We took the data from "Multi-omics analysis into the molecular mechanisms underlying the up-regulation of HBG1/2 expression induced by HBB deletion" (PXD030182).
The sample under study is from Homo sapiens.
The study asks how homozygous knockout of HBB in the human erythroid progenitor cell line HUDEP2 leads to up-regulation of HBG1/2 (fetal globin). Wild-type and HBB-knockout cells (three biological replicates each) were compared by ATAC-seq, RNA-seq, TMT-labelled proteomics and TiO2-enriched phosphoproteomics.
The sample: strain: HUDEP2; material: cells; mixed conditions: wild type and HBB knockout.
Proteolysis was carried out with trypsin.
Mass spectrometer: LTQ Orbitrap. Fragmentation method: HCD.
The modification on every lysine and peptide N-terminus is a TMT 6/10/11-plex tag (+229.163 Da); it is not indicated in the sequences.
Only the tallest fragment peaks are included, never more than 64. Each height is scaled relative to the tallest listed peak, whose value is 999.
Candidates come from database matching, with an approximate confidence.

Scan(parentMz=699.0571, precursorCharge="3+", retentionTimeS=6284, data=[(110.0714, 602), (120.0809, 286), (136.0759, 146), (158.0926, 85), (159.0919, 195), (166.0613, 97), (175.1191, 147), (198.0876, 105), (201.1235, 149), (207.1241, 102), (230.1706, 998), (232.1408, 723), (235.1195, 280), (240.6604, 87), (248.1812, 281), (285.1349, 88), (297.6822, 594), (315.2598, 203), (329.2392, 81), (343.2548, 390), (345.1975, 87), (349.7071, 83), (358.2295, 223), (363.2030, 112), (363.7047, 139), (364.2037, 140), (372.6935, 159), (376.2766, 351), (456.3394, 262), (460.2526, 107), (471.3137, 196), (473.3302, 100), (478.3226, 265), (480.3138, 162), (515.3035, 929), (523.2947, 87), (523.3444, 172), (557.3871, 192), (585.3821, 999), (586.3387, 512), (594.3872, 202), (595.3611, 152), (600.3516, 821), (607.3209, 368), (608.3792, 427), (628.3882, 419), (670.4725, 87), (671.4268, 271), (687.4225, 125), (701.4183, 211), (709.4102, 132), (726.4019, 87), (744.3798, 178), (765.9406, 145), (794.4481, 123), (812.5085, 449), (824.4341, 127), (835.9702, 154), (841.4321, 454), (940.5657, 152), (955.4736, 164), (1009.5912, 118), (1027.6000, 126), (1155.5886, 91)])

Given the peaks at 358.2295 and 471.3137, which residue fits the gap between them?
Taking the difference yields 113.0842, in agreement with leucine or isoleucine (L/I), residue mass 113.0841.

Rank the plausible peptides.
1. QLEVLQSINPHFLDGR | 0.99

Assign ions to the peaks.
H immonium (110.07) | F immonium (120.08) | y1-NH3 (158.09) | y1 (175.12) | cleaved tag (230.17) | y2 (232.14) | b1 (358.23) | y6 2+ (372.69) | y4 (460.25) | b2 (471.31) | b3 (600.35) | y5 (607.32) | y6 (744.38) | b5 (812.51) | y7 (841.43) | b6 (940.57) | y8 (955.47) | b7-H2O (1009.59) | b7 (1027.60) | y10 (1155.59)

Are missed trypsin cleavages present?
Count: 0.

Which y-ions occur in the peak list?
y1, y2, y4, y5, y6, y7, y8 and y10.

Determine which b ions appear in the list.
b1, b2, b3, b5, b6 and b7.

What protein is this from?
G2/mitotic-specific cyclin-B2 (CCNB2, O95067), residues 144 to 159.